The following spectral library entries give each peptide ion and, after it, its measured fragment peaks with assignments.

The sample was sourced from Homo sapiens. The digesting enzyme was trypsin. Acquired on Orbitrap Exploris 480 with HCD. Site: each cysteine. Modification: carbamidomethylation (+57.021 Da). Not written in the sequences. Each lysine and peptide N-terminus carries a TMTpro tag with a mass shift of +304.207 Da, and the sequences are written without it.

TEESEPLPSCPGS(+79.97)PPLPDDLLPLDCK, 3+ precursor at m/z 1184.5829
m/z: 138.055 i: 161
m/z: 167.082 i: 98
m/z: 183.149 i: 75
m/z: 204.087 i: 101
m/z: 264.135 i: 105
m/z: 321.156 i: 84
m/z: 327.112 i: 72
m/z: 328.114 i: 134 id: internal-PDD
m/z: 441.199 i: 110 id: internal-LPDD
m/z: 451.320 i: 135 id: y1
m/z: 468.761 i: 83 id: y5^2+
m/z: 531.293 i: 87
m/z: 611.352 i: 305 id: y2
m/z: 635.305 i: 85 id: internal-PPLPDD
m/z: 664.348 i: 132 id: b3
m/z: 695.355 i: 74
m/z: 702.390 i: 242
m/z: 726.378 i: 188 id: y3
m/z: 751.380 i: 130 id: b4
m/z: 824.395 i: 119
m/z: 852.427 i: 87 id: a5
m/z: 861.479 i: 82
m/z: 880.423 i: 523 id: b5
m/z: 898.994 i: 199 id: y13^2+
m/z: 925.444 i: 161
m/z: 936.516 i: 999 id: y5
m/z: 977.475 i: 184 id: b6
m/z: 985.508 i: 416
m/z: 1038.530 i: 108
m/z: 1049.600 i: 109 id: y6
m/z: 1056.546 i: 157
m/z: 1062.565 i: 139 id: a7
m/z: 1090.560 i: 601 id: b7
m/z: 1127.583 i: 127
m/z: 1136.574 i: 100
m/z: 1152.575 i: 76
m/z: 1198.621 i: 83
m/z: 1274.651 i: 73 id: b9
m/z: 1434.677 i: 94 id: b10
m/z: 1489.792 i: 159 id: y10
Estimated confidence: confident, 99%

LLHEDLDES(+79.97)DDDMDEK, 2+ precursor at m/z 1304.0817
m/z: 110.071 i: 118 id: immonium H
m/z: 138.055 i: 855
m/z: 168.066 i: 368
m/z: 186.077 i: 178
m/z: 204.087 i: 506
m/z: 230.170 i: 333
m/z: 274.092 i: 149
m/z: 305.215 i: 487 id: intact tag
m/z: 349.187 i: 126
m/z: 366.139 i: 143
m/z: 388.288 i: 201
m/z: 390.304 i: 311 id: a1
m/z: 418.299 i: 968 id: b1
m/z: 451.320 i: 459 id: y1
m/z: 531.383 i: 781 id: b2
m/z: 562.353 i: 116 id: y2-H2O
m/z: 580.362 i: 679 id: y2
m/z: 640.446 i: 206 id: a3
m/z: 668.441 i: 470 id: b3
m/z: 691.396 i: 238
m/z: 695.389 i: 187 id: y3
m/z: 776.483 i: 173
m/z: 797.485 i: 251 id: b4
m/z: 804.478 i: 724
m/z: 826.431 i: 299 id: y4
m/z: 912.512 i: 499 id: b5
m/z: 941.459 i: 168 id: y5
m/z: 1003.476 i: 350
m/z: 1025.595 i: 128 id: b6
m/z: 1052.004 i: 243
m/z: 1056.492 i: 146 id: y6
m/z: 1100.532 i: 186
m/z: 1140.624 i: 425 id: b7
m/z: 1246.595 i: 201
m/z: 1255.600 i: 999
m/z: 1264.606 i: 213
m/z: 1369.566 i: 139 id: y9-H3PO4
m/z: 1454.726 i: 120
m/z: 1560.715 i: 144
m/z: 1684.778 i: 116
Estimated confidence: confident, 99%